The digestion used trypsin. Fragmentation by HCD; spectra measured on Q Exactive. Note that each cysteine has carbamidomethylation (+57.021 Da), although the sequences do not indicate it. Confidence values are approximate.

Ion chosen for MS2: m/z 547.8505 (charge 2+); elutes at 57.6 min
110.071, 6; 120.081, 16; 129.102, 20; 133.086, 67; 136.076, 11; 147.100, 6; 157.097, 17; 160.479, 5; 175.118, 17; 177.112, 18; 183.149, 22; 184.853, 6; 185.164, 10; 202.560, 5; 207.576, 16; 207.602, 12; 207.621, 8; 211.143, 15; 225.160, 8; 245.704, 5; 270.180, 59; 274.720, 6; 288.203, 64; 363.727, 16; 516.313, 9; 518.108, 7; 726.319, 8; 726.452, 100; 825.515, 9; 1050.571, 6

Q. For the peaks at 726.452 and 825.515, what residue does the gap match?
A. A gap of 99.063 fits valine (V), residue mass 99.068.

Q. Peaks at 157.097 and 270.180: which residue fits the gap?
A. The gap is 113.083, which matches leucine or isoleucine (L/I), residue mass 113.084.

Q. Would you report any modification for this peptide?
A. No, none.

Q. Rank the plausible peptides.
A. GVIVPIIDLR (confident)

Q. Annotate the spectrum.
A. 129.102 is a2; 157.097 is b2; 175.118 is y1; 183.149 is internal PI-CO; 211.143 is internal PI; 270.180 is b3; 288.203 is y2; 363.727 is y6²⁺; 516.313 is y4; 726.452 is y6; 825.515 is y7

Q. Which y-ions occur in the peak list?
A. y1, y2, y4, y6 and y7.

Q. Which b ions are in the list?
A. b2 and b3.